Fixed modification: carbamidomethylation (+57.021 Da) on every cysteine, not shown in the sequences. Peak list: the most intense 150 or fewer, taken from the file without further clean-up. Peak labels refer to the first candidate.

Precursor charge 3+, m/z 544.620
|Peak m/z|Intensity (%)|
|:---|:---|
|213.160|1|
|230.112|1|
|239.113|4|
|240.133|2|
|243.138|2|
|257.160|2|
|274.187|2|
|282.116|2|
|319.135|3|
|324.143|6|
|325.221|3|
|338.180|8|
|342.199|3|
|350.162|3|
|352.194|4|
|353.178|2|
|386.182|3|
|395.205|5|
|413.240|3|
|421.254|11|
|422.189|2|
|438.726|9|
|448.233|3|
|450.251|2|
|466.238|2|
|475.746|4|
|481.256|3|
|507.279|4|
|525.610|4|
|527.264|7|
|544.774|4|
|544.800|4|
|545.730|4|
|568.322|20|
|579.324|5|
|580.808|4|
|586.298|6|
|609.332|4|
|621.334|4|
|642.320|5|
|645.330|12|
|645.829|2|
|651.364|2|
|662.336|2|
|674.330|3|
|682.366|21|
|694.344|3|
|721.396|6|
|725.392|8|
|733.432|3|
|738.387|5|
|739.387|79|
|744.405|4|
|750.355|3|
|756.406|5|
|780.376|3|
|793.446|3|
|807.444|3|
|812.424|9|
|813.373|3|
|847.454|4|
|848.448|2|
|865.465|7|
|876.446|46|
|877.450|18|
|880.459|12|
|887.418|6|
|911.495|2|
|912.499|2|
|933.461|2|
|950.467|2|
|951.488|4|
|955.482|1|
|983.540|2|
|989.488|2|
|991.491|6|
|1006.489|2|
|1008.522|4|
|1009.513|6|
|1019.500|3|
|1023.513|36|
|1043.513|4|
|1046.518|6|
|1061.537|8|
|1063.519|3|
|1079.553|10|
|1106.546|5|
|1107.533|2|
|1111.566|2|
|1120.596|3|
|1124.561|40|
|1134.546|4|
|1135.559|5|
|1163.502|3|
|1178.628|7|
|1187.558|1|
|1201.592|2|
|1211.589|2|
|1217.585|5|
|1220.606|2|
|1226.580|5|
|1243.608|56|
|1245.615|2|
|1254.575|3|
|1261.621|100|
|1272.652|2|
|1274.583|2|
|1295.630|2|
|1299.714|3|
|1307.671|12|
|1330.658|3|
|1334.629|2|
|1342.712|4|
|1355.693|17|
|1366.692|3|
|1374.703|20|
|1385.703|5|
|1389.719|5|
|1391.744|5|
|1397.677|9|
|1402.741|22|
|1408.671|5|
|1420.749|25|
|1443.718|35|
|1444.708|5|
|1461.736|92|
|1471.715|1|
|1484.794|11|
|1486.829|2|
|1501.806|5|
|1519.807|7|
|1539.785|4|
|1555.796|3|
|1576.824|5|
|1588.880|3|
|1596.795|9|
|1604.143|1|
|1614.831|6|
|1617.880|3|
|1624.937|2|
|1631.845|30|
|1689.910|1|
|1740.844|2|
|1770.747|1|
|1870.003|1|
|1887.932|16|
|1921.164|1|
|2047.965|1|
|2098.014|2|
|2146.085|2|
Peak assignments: 274.187 is y2 +VR; 421.254 is y3 +F; 568.322 is y4 +F; 682.366 is y5 +N; 739.387 is y6 +G; 876.446 is y7 +H; 438.726 is y7^2; 1023.513 is y8 +F; 1124.561 is y9 +T; 1261.621 is y10 +H; 1374.703 is y11 +I; 1461.736 is y12 +S; 525.610 is y13^3 +L; 609.332 is b6; 756.406 is b7 +F; 475.746 is b9^2 +HG; 1211.589 is b11 +NF; 257.160 is y2-17; 1006.489 is y8-17; 1106.546 is y9-18; 1107.533 is y9-17; 1243.608 is y10-18; 1443.718 is y12-18; 240.133 is b3-18; 738.387 is b7-18; 1046.518 is b10-18; 1631.845 is parent; 239.113 is internal-HT; 338.180 is internal-SIH; 352.194 is internal-IHT; 386.182 is internal-HTF; 877.450 is y7 isotope
Top candidate: GLSIHTFHGNFFVR - 0.99
Chemical formula: C77H110N22O18 | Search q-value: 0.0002 | Protein: Protein transport protein Sec24A (Sec24a, Q3U2P1) | Residues: 753-766 | Species: Mus musculus | Neutral mass: 1630.838 Da | Order taken from the database: V13-R14

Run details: This one is from Mus musculus. Experimental condition: treatment: proximity-dependent biotinylation of Lima1 interactors; extract: anti-biotin antibody enrichment of biotinylated peptides. The digest was prepared with trypsin. The instrument in this experiment was timsTOF Pro. Where isotope peaks gave a fragment's charge, it was converted to its singly charged m/z.